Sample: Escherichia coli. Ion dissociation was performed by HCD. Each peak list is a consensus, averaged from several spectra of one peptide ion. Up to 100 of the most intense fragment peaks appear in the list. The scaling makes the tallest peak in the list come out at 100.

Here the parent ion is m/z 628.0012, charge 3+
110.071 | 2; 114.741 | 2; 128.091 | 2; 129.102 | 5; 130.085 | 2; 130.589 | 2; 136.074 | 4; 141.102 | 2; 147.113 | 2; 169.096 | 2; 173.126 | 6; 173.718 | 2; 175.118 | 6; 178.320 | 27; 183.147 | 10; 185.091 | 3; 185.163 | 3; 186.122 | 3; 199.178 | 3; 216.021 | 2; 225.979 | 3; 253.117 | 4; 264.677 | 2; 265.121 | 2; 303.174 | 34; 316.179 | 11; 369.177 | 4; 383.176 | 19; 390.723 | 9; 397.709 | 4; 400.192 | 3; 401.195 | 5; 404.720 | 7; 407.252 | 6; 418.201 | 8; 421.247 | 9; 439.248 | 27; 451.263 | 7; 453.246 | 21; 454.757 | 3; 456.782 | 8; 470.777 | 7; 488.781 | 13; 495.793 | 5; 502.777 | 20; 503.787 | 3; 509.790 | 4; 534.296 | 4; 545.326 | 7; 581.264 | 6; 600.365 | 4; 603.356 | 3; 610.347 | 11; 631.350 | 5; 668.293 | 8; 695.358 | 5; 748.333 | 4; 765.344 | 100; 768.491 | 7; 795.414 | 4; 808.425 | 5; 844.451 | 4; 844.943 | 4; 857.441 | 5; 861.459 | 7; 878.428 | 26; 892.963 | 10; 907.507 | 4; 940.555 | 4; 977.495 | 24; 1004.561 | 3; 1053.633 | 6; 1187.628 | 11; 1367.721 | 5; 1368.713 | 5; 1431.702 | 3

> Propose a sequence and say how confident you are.
* PPAGKPM(ox)PIVIPSYN(deam)GAR: almost certain

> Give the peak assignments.
y7	765.344
y3	303.174
y8	878.428
y9	977.495
b9 2+	453.246
b10 2+	502.777
y7 2+	383.176
y11	1187.628
y17 2+	892.963
y4	418.201
y6	668.293
b5	451.263
y5	581.264
y1	175.118
b11-CH4SO	1053.633
y13-CH4SO M+1	1368.713
y13-CH4SO	1367.721
b7-CH4SO	631.350
b10-CH4SO	940.555
immonium Y	136.074
GK internal	186.122
b10	1004.561
PS internal	185.091
y4-H2O	400.192
y13	1431.702
PA-CO internal	141.102
PA internal	169.096